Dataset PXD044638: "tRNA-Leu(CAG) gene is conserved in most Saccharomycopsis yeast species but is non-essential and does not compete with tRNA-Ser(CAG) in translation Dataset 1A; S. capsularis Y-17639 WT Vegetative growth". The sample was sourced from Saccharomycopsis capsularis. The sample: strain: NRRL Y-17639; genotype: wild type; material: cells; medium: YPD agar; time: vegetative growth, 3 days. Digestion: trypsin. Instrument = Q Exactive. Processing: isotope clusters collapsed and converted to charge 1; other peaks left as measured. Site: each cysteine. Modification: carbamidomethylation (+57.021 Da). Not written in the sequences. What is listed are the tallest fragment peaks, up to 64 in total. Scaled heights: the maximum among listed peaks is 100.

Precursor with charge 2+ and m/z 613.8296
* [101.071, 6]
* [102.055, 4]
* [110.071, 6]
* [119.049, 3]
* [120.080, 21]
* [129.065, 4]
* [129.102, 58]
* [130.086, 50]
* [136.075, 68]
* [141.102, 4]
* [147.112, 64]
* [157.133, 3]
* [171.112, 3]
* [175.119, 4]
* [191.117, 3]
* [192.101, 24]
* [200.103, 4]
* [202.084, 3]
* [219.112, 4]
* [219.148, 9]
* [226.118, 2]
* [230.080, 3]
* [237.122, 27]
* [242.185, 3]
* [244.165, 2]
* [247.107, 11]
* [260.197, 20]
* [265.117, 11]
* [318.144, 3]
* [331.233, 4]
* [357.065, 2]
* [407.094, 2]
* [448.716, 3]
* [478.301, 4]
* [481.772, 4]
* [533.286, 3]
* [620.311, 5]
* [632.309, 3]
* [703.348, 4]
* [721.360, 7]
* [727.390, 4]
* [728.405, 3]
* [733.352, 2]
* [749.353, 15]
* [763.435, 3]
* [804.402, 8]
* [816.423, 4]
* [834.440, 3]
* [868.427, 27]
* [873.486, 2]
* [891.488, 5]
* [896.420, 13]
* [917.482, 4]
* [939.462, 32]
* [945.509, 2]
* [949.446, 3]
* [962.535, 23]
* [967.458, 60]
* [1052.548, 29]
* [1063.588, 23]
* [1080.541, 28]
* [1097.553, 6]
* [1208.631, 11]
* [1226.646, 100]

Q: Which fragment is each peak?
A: 101.071 -> immonium Q, 102.055 -> immonium E, 120.080 -> immonium F, 129.102 -> y1-H2O, 130.086 -> y1-NH3, 136.075 -> immonium Y, 147.112 -> y1, 191.117 -> internal FA-CO, 200.103 -> internal AQ, 219.112 -> internal FA, 237.122 -> a2, 242.185 -> y2-H2O, 247.107 -> b2-H2O, 260.197 -> y2, 265.117 -> b2, 318.144 -> b3-H2O, 331.233 -> y3, 448.716 -> b7++, 478.301 -> y4, 481.772 -> y8++, 620.311 -> b5, 721.360 -> a6, 749.353 -> b6, 763.435 -> y6, 868.427 -> a7, 873.486 -> y7-H2O, 896.420 -> b7, 939.462 -> a8, 945.509 -> y8-NH3, 949.446 -> b8-H2O, 962.535 -> y8, 967.458 -> b8, 1052.548 -> a9, 1063.588 -> y9, 1080.541 -> b9, 1226.646 -> prec

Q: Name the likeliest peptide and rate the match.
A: YTAQREFALK
Est. probability: 0.99

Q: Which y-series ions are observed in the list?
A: y1, y2, y3, y4, y6, y8 and y9.

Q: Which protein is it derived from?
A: Citrate synthase (DASC09_062520, A0AAV5QVE9, Saccharomycopsis crataegensis), residues 363 to 372; number of other genes with the same peptide: 1.